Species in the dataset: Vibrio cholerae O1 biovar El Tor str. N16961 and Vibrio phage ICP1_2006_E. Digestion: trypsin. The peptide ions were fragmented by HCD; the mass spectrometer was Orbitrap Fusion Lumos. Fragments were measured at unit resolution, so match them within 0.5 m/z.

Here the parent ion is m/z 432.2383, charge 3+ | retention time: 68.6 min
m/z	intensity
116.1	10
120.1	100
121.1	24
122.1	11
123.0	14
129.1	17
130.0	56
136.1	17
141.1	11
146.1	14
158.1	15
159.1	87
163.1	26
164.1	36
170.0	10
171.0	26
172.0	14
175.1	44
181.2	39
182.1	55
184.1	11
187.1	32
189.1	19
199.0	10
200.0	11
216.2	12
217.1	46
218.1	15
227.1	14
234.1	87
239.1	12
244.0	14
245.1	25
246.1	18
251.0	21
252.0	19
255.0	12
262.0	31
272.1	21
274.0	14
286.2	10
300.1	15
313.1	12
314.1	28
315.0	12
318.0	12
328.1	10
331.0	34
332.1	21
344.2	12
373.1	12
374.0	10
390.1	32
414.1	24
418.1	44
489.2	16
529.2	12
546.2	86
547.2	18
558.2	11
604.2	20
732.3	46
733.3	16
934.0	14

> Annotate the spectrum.
* 390.1 = y3 +SRK
* 489.2 = y4 +V
* 546.2 = y5 +G
* 732.3 = y6 +W
* 262.0 = b2 +NF
* 129.1 = y1-H2O
* 373.1 = y3-NH3
* 244.0 = b2-H2O
* 331.0 = b3-H2O
* 234.1 = a2
* 120.1 = imm. F
* 159.1 = imm. W
* 547.2 = y5 M+1
* 733.3 = y6 M+1

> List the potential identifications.
* NFSTLWGVSRK, 0.99

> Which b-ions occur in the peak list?
b2.

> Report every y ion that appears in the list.
y3, y4, y5 and y6.

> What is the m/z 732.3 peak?
The signal at m/z 732.3 corresponds to y6, namely the last 6 residues (WGVSRK), charge 1+.